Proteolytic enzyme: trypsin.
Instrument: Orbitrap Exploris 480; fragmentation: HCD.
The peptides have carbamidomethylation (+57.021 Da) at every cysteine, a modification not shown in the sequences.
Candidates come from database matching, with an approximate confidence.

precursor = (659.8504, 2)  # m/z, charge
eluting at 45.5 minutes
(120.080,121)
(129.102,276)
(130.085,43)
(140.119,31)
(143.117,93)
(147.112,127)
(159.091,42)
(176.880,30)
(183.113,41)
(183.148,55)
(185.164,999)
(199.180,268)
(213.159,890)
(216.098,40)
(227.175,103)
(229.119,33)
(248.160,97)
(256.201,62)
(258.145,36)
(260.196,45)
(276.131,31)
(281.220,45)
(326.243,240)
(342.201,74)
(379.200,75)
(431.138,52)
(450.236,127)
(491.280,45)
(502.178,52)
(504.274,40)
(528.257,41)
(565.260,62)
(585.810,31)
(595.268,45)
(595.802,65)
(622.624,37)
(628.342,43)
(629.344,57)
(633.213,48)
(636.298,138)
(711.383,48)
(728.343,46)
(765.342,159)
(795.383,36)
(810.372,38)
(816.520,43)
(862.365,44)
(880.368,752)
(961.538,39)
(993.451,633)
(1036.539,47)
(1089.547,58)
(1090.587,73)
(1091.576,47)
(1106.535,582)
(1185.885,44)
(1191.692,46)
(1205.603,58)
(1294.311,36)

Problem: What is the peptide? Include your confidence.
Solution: LVILDEADAMTK [99%]

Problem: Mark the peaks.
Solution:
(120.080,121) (none)
(129.102,276) (y1-H2O)
(130.085,43) (y1-NH3)
(140.119,31) (none)
(143.117,93) (none)
(147.112,127) (y1)
(159.091,42) (none)
(176.880,30) (none)
(183.113,41) (none)
(183.148,55) (none)
(185.164,999) (a2)
(199.180,268) (internal-IL-CO)
(213.159,890) (b2)
(216.098,40) (none)
(227.175,103) (internal-IL)
(229.119,33) (internal-LD)
(248.160,97) (y2)
(256.201,62) (none)
(258.145,36) (none)
(260.196,45) (none)
(276.131,31) (none)
(281.220,45) (none)
(326.243,240) (b3)
(342.201,74) (internal-ILD)
(379.200,75) (y3)
(431.138,52) (internal-DEAD)
(450.236,127) (y4)
(491.280,45) (none)
(502.178,52) (none)
(504.274,40) (none)
(528.257,41) (none)
(565.260,62) (y5)
(585.810,31) (none)
(595.268,45) (none)
(595.802,65) (none)
(622.624,37) (none)
(628.342,43) (none)
(629.344,57) (none)
(633.213,48) (none)
(636.298,138) (y6)
(711.383,48) (none)
(728.343,46) (none)
(765.342,159) (y7)
(795.383,36) (none)
(810.372,38) (none)
(816.520,43) (none)
(862.365,44) (y8-H2O)
(880.368,752) (y8)
(961.538,39) (none)
(993.451,633) (y9)
(1036.539,47) (none)
(1089.547,58) (none)
(1090.587,73) (none)
(1091.576,47) (none)
(1106.535,582) (y10)
(1185.885,44) (none)
(1191.692,46) (none)
(1205.603,58) (y11)
(1294.311,36) (none)

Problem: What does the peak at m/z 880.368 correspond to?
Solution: Peak m/z 880.368 -> y8: the last 8 residues (DEADAMTK), charge 1+.